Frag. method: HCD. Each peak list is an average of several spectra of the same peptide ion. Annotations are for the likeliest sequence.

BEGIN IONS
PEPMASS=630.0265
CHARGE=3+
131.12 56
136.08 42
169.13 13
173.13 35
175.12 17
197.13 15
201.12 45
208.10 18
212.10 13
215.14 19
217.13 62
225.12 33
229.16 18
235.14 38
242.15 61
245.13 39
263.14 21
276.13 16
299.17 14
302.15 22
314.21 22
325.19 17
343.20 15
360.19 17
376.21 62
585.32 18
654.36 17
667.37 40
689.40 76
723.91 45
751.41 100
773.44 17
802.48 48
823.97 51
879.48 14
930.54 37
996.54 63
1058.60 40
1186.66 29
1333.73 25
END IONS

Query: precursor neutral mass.
1887.058 Da, found by subtracting 1.00728 from the m/z and multiplying the difference by 3.

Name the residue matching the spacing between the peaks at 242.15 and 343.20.
The distance between the peaks is 101.05, which fits the residue mass of threonine (T), 101.05.

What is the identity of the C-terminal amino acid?
K = lysine.

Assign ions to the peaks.
y6+ = 689.40, y7+ +L = 802.48, y8+ +Q = 930.54, y9+ +Q = 1058.60, y10+ +Q = 1186.66, y11+ +F = 1333.73, y11++ = 667.37, y12++ +L = 723.91, y13++ +V = 773.44, y14++ +T = 823.97, b2+ +LQ = 242.15, b3+ +T = 343.20, y10-NH3++ = 585.32, y15-NH3++ = 879.48, b2-NH3+ = 225.12, b3-H2O+ = 325.19, int. TV-CO = 173.13, int. TL-H2O = 197.13, int. TV = 201.12, int. TL = 215.14, int. FQ = 276.13, int. QLG = 299.17, int. TVL = 314.21

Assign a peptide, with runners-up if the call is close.
LQTVLFQQQLGTLRDK - 99%

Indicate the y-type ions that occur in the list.
y6, y7, y8, y9, y10, y11, y12, y13 and y14.

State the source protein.
Glycine--tRNA ligase beta subunit (glyS, P00961), residues 349 to 364.